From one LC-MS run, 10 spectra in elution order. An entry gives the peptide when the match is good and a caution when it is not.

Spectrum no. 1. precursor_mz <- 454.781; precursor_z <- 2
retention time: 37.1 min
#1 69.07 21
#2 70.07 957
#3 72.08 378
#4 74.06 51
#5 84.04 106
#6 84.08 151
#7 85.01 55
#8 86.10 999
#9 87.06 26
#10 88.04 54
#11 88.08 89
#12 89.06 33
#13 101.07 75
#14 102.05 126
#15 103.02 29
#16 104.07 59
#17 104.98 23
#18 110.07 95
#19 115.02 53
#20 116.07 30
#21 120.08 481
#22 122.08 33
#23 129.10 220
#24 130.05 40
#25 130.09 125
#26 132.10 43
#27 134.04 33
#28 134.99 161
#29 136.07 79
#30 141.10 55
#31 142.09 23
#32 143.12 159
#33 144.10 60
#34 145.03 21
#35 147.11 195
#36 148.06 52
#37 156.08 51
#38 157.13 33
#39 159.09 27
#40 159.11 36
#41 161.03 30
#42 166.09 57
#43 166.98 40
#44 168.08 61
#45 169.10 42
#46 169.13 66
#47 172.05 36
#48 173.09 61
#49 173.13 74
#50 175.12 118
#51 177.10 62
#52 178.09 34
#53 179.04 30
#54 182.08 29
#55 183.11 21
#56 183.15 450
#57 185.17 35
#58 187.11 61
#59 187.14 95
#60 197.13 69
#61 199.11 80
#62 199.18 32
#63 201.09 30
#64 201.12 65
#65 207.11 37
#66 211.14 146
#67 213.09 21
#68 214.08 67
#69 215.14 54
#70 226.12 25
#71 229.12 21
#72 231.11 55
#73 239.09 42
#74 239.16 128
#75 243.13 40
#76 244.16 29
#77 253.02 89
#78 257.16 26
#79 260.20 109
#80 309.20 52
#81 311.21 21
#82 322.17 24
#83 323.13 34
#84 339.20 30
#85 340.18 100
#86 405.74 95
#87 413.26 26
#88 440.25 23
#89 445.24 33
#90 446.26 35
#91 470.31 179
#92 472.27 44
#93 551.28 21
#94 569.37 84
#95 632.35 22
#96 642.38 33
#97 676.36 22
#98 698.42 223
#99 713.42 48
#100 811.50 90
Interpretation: PIEVPVVR (65%)
Assignments: 175.12: y1 | 470.31: y4 | 569.37: y5 | 698.42: y6 | 811.50: y7 | 211.14: b2 | 340.18: b3 | 257.16: y2-17 | 322.17: b3-18 | 183.15: a2 | 169.13: int VP-28 | 197.13: int VP | 201.12: int EV-28 | 215.14: int IE-28 | 229.12: int EV | 243.13: int IE | 70.07: immonium P | 72.08: immonium V | 84.04: immonium E-18 | 86.10: immonium L/I | 102.05: immonium E

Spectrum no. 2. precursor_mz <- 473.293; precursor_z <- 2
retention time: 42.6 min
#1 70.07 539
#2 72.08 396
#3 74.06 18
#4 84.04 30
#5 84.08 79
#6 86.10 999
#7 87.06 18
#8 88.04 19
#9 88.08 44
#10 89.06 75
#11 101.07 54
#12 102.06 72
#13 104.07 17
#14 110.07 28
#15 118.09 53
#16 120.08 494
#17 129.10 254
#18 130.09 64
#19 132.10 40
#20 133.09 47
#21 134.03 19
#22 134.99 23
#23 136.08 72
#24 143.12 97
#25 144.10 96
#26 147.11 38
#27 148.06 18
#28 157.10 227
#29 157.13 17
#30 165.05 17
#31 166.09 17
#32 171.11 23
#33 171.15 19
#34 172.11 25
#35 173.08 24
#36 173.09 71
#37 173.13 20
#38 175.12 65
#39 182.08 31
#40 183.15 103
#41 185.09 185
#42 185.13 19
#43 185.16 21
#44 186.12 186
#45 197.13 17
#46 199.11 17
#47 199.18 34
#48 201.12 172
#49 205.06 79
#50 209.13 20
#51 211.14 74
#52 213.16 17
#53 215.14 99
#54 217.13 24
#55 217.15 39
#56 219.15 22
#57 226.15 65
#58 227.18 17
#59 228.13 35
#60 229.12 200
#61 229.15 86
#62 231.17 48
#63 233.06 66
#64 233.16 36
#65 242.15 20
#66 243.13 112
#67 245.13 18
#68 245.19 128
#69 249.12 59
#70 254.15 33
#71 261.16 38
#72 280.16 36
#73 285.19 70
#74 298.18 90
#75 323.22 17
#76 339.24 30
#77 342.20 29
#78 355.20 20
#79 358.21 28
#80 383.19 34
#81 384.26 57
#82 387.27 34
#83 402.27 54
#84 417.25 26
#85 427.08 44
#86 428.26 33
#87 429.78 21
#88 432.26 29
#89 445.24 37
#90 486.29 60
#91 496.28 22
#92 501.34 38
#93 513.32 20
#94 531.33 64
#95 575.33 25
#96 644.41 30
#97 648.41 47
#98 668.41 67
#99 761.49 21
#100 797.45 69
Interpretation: SPLFVGKVV (45%) or SPIFVGKVV (45%)
I/L variants: identical fragment masses.
Assignments under the best match: 118.09: y1 | 217.15: y2 | 402.27: y4 | 501.34: y5 | 648.41: y6 | 761.49: y7 | 429.78: y8^2 | 185.09: b2 | 298.18: b3 | 445.24: b4 | 384.26: y4-18 | 280.16: b3-18 | 157.10: a2 | 417.25: a4 | 183.15: int PL-28 | 186.12: int GK | 211.14: int PL | 233.16: int LF-28 | 261.16: int LF | 285.19: int VGK | 358.21: int PLF | 432.26: int FVGK | 70.07: immonium P | 72.08: immonium V | 84.08: immonium K-17 | 86.10: immonium L/I | 120.08: immonium F

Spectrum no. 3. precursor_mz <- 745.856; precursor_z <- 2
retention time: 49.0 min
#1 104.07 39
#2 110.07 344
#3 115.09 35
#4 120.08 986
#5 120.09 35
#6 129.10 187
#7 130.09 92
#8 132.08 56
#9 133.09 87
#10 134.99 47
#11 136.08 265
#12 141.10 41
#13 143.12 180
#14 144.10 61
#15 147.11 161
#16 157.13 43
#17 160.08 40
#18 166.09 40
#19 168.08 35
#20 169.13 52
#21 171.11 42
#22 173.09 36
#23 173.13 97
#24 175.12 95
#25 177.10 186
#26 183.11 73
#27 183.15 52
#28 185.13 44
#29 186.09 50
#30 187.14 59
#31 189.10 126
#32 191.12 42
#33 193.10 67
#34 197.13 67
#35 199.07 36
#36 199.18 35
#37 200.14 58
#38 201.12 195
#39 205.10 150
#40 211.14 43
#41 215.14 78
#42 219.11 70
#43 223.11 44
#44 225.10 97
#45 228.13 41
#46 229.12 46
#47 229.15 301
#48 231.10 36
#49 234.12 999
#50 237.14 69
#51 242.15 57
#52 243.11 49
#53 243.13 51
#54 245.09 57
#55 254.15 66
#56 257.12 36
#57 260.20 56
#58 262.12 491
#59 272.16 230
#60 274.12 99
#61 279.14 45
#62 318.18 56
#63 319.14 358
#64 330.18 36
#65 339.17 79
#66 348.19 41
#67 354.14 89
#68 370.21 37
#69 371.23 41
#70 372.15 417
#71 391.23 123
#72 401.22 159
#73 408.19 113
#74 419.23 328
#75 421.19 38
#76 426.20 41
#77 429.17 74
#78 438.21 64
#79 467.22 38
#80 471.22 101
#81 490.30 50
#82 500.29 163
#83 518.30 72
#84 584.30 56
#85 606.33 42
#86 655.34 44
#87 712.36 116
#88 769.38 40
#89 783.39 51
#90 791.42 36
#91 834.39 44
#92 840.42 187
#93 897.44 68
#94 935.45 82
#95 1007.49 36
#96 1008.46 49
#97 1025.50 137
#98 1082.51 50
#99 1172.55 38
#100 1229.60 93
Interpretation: unassigned

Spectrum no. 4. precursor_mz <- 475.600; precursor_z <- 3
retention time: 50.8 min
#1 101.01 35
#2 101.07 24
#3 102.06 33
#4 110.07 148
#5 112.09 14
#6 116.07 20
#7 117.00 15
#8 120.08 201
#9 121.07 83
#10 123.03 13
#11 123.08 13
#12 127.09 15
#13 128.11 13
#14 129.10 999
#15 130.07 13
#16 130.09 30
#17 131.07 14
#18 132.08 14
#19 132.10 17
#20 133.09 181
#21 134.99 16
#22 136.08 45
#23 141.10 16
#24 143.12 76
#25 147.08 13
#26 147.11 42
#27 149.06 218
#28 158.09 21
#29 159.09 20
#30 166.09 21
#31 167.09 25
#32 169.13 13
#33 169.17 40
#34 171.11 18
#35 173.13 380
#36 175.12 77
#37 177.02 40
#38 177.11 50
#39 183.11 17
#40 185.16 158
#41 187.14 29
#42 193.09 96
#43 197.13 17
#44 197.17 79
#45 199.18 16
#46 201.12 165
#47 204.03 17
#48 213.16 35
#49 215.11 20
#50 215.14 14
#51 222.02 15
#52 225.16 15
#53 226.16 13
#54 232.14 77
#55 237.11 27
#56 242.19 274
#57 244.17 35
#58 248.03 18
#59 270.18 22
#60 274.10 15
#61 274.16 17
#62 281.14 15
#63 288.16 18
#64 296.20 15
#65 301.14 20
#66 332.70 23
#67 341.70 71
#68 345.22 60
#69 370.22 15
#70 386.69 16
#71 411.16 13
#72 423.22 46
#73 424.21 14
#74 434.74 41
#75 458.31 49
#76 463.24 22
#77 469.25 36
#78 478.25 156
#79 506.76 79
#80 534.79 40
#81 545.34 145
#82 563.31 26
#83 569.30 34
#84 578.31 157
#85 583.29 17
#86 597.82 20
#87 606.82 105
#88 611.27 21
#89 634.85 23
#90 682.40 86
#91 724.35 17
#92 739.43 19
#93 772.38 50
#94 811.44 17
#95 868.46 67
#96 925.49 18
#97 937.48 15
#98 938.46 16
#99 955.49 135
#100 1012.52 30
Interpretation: [Carbamidomethyl]-VISLSGEHSIIGR (75%)
Assignments: 175.12: y1 | 232.14: y2 | 345.22: y3 | 458.31: y4 | 545.34: y5 | 682.40: y6 | 341.70: y6^2 | 811.44: y7 | 868.46: y8 | 434.74: y8^2 | 955.49: y9 | 478.25: y9^2 | 534.79: y10^2 | 578.31: y11^2 | 634.85: y12^2 | 270.18: b2 | 158.09: y1-17 | 215.11: y2-17 | 332.70: y6-18^2 | 937.48: y9-18 | 469.25: y9-18^2 | 569.30: y11-18^2 | 129.10: a1 | 242.19: a2 | 143.12: int IG-28 | 171.11: int IG | 173.13: int IS-28 | 183.11: int IS-18 | 201.12: int IS | 274.10: int SGE | 288.16: int SLS | 102.06: immonium E | 110.07: immonium H | 112.09: immonium R-17

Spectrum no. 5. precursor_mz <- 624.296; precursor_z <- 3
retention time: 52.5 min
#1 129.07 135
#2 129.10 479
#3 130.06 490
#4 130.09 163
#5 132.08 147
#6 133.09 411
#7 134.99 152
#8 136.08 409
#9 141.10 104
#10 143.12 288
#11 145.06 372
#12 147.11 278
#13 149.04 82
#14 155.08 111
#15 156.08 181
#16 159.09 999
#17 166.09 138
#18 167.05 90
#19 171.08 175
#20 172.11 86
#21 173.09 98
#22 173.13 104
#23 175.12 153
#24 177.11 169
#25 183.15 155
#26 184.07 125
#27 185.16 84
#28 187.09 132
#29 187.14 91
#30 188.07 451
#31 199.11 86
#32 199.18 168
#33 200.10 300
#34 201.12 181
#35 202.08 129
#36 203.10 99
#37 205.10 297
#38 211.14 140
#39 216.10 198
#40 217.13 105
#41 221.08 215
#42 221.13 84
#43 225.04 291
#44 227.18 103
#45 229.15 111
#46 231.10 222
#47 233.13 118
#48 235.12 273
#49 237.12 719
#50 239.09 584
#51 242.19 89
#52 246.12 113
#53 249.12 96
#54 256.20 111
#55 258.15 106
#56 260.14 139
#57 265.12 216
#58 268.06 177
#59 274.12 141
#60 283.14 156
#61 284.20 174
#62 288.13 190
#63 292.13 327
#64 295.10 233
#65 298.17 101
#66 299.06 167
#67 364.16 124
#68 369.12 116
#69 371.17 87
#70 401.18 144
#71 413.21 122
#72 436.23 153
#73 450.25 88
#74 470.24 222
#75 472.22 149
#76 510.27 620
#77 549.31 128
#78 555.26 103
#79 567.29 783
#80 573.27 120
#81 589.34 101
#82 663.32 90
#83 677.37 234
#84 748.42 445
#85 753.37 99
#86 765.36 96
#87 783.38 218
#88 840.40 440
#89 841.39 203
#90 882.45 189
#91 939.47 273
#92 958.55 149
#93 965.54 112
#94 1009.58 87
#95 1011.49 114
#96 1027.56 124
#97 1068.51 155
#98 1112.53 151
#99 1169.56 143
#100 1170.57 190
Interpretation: no reliable match

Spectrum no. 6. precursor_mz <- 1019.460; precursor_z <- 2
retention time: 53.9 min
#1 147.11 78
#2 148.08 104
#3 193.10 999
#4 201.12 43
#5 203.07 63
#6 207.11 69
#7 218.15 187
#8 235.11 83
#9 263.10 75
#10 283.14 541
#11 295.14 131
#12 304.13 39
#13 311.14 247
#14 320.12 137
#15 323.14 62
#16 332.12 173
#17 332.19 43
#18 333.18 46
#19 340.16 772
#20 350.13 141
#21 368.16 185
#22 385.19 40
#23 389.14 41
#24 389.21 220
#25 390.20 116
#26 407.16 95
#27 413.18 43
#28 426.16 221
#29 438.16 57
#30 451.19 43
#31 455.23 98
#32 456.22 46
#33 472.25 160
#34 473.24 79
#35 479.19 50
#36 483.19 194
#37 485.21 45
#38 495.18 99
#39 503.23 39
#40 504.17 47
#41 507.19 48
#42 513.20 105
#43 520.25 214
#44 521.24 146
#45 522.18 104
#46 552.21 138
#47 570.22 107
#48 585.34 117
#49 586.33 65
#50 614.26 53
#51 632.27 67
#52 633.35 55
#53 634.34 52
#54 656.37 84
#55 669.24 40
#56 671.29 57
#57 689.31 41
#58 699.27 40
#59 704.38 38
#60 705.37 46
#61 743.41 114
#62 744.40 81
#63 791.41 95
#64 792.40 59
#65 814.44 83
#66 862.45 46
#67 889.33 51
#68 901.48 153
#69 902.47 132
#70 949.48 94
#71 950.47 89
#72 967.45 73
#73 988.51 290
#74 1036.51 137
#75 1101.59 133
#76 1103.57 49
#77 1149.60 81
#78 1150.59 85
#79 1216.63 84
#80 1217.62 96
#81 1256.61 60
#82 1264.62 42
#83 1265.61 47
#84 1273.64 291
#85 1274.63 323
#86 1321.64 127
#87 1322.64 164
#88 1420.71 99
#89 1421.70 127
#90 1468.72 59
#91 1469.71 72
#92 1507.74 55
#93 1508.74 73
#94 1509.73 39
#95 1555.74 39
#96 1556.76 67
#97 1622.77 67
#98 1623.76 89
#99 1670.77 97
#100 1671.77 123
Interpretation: [Carbamidomethyl]-YFDSFGDLSSASAIMGNAK (70%)
Assignments: 147.11: y1 | 218.15: y2 | 332.19: y3 | 389.21: y4 | 520.25: y5 | 633.35: y6 | 704.38: y7 | 791.41: y8 | 862.45: y9 | 949.48: y10 | 1036.51: y11 | 1149.60: y12 | 1264.62: y13 | 1321.64: y14 | 1468.72: y15 | 1555.74: y16 | 1670.77: y17 | 368.16: b2 | 483.19: b3 | 570.22: b4 | 889.33: b7 | 201.12: y2-17 | 503.23: y5-17 | 552.21: b4-18 | 699.27: b5-18 | 193.10: a1 | 340.16: a2 | 320.12: int FGD | 332.12: int FDS-18 | 350.13: int FDS | 407.16: int DSFG | 1322.64: y14 iso1 | 1556.76: y16 iso1 | 1671.77: y17 iso1

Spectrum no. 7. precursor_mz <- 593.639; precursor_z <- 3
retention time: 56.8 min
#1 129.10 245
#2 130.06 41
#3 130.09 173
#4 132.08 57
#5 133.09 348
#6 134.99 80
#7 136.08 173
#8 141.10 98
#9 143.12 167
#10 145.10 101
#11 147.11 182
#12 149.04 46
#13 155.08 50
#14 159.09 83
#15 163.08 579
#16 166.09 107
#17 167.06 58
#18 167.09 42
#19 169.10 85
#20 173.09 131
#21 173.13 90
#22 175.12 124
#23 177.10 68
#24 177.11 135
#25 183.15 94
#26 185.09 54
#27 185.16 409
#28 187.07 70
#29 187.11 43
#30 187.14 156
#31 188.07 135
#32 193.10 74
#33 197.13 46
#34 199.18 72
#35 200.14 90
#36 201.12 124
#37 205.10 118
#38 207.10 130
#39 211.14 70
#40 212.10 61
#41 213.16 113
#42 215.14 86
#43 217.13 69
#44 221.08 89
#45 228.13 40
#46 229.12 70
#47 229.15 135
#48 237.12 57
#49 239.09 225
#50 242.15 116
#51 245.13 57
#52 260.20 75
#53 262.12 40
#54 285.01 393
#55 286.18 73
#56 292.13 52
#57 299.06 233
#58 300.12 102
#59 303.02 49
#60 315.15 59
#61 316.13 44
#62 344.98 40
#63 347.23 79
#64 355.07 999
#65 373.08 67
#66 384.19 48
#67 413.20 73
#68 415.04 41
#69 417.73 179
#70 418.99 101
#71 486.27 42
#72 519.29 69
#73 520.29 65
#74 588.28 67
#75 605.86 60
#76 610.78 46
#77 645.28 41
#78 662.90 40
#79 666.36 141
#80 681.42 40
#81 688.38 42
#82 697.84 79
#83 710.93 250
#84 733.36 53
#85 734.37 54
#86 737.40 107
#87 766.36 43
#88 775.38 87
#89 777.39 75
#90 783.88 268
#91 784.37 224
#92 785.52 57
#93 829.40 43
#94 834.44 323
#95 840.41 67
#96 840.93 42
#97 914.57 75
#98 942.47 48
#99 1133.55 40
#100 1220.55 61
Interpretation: VITAFNDGLNHLDSLK with a sodium ion in place of a proton (+21.982 Da) (unlocalised) (40%)
Assignments: 147.11: y1 | 260.20: y2 | 347.23: y3 | 734.37: y6 | 1133.55: y10 | 697.84: y12^2 | 733.36: y13^2 | 783.88: y14^2 | 840.41: y15^2 | 213.16: b2 | 129.10: y1-18 | 130.09: y1-17 | 775.38: y14-17^2 | 185.16: a2

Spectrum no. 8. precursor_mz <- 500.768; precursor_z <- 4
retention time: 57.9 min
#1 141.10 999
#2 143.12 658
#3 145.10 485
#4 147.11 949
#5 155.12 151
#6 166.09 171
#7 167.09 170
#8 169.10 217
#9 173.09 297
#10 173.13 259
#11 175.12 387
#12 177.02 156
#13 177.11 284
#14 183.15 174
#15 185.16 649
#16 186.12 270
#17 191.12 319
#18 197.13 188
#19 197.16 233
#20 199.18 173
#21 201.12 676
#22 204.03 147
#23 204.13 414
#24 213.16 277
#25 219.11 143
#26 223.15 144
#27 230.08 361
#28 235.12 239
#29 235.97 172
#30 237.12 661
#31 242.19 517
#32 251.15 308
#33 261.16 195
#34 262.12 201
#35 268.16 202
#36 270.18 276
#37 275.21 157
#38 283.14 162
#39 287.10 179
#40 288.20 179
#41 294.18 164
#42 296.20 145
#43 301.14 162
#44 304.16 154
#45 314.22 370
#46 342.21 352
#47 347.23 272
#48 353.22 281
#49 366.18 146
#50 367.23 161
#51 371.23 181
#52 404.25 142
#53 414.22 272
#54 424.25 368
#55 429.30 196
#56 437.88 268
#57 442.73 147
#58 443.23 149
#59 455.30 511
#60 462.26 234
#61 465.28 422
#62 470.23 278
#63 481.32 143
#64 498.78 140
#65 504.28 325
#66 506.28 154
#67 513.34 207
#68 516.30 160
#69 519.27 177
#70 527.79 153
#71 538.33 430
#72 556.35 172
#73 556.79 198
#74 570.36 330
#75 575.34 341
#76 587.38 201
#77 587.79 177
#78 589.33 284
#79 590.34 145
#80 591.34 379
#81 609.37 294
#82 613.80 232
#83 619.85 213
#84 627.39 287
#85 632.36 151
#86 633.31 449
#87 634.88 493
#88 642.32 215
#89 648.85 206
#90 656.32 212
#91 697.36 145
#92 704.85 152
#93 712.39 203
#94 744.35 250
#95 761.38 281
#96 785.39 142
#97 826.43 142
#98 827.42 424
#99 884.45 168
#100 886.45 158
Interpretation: [Carbamidomethyl]-KVITAFNDDLNHLDSLK (40%)
Assignments: 147.11: y1 | 347.23: y3 | 462.26: y4 | 575.34: y5 | 712.39: y6 | 826.43: y7 | 527.79: y9^2 | 642.32: y11^2 | 186.12: b1 | 570.36: b5 | 827.42: b14^2 | 242.19: y2-18 | 519.27: y9-17^2 | 633.31: y11-18^2 | 268.16: b2-17 | 481.32: b4-18 | 704.85: b12-17^2 | 761.38: b13-17^2

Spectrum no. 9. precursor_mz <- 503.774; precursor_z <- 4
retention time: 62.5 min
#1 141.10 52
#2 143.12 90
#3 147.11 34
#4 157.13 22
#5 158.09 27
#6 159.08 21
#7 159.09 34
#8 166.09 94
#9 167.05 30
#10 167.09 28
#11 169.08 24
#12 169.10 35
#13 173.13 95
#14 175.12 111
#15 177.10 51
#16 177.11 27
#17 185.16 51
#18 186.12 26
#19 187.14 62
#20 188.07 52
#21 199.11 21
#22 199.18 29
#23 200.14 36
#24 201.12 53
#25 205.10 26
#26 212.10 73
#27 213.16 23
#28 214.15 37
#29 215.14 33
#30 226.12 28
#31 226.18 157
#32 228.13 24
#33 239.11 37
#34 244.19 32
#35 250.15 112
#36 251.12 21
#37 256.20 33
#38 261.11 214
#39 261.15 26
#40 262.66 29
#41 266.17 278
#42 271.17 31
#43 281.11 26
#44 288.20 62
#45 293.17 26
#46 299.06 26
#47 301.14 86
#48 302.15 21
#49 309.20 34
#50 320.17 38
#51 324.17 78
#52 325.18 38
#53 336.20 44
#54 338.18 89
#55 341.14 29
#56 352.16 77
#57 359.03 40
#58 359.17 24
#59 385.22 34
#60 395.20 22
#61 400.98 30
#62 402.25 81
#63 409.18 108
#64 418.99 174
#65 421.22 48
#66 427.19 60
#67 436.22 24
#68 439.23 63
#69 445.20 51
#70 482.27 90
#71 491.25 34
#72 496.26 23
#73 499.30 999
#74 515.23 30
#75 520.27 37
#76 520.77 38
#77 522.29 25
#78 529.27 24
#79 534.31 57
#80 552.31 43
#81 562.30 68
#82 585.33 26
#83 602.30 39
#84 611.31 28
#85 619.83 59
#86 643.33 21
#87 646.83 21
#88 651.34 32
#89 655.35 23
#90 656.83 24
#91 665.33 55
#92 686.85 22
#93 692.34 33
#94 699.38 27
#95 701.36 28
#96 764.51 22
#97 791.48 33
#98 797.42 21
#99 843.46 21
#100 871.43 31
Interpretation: SLHTLFGDK[Carbamidomethyl]LC[Carbamidomethyl]AIPNLR (70%)
Assignments: 175.12: y1 | 288.20: y2 | 402.25: y3 | 499.30: y4 | 250.15: y4^2 | 201.12: b2 | 338.18: b3 | 439.23: b4 | 552.31: b5 | 699.38: b6 | 871.43: b8 | 436.22: b8^2 | 665.33: b11^2 | 158.09: y1-17 | 271.17: y2-17 | 385.22: y3-17 | 482.27: y4-17 | 619.83: y10-18^2 | 320.17: b3-18 | 421.22: b4-18 | 534.31: b5-18 | 520.27: b9-17^2 | 656.83: b11-17^2 | 692.34: b12-17^2 | 173.13: a2 | 177.10: int FG-28 | 187.14: int TL-28 | 200.14: int NL-28 | 205.10: int FG | 212.10: int PN | 215.14: int TL | 228.13: int NL | 239.11: int HT | 520.77: b9-17^2 iso1

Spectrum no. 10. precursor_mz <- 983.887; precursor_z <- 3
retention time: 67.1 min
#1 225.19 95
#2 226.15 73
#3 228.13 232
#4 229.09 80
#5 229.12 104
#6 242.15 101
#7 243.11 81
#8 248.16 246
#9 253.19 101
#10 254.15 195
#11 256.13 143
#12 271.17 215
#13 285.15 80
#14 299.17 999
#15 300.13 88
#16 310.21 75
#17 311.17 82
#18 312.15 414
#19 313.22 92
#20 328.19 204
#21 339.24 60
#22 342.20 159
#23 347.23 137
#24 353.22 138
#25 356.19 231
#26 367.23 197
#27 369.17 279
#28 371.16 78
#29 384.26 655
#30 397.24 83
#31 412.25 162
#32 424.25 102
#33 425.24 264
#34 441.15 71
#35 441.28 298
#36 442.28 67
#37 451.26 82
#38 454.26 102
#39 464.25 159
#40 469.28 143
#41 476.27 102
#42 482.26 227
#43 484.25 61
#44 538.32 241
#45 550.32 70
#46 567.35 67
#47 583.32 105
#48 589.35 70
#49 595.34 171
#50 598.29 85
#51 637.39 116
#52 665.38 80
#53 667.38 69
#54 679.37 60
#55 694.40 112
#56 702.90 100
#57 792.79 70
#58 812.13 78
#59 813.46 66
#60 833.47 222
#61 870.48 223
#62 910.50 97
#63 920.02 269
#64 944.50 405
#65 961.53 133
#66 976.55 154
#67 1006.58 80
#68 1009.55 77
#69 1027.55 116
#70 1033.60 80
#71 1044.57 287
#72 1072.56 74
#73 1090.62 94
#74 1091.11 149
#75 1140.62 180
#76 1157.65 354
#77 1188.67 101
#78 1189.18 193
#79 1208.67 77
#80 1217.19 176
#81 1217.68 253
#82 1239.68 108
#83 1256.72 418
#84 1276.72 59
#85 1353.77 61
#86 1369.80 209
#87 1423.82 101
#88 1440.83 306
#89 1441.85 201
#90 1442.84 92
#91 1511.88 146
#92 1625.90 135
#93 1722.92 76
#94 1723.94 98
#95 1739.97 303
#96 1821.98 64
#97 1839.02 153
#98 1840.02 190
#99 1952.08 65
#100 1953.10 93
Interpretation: not identified

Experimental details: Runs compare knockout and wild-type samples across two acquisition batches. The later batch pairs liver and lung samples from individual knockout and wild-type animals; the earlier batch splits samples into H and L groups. Conditions of this sample: genotype: wild type; material: lung. Protease used: trypsin. Ion dissociation was performed by HCD.